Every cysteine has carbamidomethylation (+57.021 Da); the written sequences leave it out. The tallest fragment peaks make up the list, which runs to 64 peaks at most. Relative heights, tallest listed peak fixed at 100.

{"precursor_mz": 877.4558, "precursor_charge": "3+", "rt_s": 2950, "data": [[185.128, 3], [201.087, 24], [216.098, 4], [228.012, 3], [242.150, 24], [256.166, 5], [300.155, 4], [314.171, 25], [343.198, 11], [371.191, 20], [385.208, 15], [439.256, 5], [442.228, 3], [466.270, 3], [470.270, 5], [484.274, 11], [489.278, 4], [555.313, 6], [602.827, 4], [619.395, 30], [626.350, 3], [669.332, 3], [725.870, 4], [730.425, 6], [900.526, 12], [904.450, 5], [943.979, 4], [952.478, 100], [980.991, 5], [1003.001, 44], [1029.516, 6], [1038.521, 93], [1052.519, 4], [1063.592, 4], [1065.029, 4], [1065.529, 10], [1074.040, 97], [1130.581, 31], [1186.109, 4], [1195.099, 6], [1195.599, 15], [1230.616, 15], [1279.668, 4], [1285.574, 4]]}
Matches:
* AVAELAATPGVTSEEGRQEDLAFLR: 90%
Modified residues: none
Chemical formula: C113H184N32O40
Calculated mass: 2629.3348 Da
Explained intensity: 89%
Bond coverage: 9 of 24
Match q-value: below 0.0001
Source protein: NAD-specific glutamate dehydrogenase GdhZ (gdhZ, A0A0H3C571)
Protein positions: 177-201
Neutral mass: 2629.346 Da
Order taken from the database: A1-V2, P9-E15, G16-D20, L21-R25
Peak assignments:
* 185.128 = int LA
* 201.087 = int AE
* 242.150 = b3
* 256.166 = int LAA
* 300.155 = int VAE
* 314.171 = int AEL
* 343.198 = a4
* 371.191 = b4
* 385.208 = int AELA
* 442.228 = int PGVTS
* 466.270 = b5-H2O
* 484.274 = b5
* 489.278 = y4-NH3
* 555.313 = b6
* 602.827 = y10^2
* 619.395 = y5
* 626.350 = b7
* 952.478 = y17^2
* 1003.001 = y18^2
* 1029.516 = y19-H2O^2
* 1038.521 = y19^2
* 1065.029 = y20-H2O^2
* 1065.529 = y20-NH3^2
* 1074.040 = y20^2
* 1130.581 = y21^2
* 1195.099 = y22^2
* 1195.599 = y22^2 13C
* 1230.616 = y23^2

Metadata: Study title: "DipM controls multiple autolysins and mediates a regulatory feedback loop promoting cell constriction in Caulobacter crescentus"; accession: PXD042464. The sample comes from Caulobacter vibrioides. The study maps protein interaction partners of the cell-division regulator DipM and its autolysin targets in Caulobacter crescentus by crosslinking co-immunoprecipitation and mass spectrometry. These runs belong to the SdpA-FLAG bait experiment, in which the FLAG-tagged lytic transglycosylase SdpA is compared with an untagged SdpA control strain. Experimental condition: strain: NA1000 derivative; material: cells; extract: anti-FLAG co-immunoprecipitation after formaldehyde crosslinking. The enzyme used for digestion was trypsin. MS/MS on Q Exactive Plus, fragmentation by HCD.